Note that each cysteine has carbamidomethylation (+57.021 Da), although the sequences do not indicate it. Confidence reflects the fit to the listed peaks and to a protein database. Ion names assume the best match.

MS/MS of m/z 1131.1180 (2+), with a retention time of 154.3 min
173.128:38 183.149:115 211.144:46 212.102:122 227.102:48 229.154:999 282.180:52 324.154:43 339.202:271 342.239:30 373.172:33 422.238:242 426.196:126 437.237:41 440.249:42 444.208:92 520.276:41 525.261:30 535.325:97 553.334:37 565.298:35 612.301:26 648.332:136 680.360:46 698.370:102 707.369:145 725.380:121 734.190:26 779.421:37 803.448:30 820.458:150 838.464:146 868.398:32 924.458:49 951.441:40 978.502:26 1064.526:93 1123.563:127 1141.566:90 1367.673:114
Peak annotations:
- 173.128: a2
- 211.144: y2-18
- 227.102: int EP
- 229.154: y2
- 282.180: int PAL
- 324.154: int PEP
- 339.202: int PIQ
- 342.239: y3
- 373.172: b4
- 426.196: b5-18
- 437.237: int PEPI
- 440.249: int PIQT
- 444.208: b5
- 553.334: int PIQTL
- 565.298: int PEPIQ
- 612.301: b7
- 707.369: b8-18
- 725.380: b8
- 820.458: b9-18
- 838.464: b9
- 1123.563: b12-18
- 1141.566: b12
- 1367.673: b14
Sequence: TVGDAPALLSSEPEPIQTLIPL (90%)
PTMs: none
Molecular formula: C102H169N23O34
Calculated mass: 2260.2202 Da
Cleavages seen: 9 of 21
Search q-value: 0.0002
Source protein: Complement component C9 (c9, A0A1S3LT49)
Location: 460-481
Residues the ladder does not order: T1-D4, P6-A7, S10-E12, P13-E14, P15-L19, P21-L22

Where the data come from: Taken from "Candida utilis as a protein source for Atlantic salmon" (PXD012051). Sample from Salmo salar. Sample details: material: blood plasma. Enzyme: trypsin. Spectrometer: Q Exactive.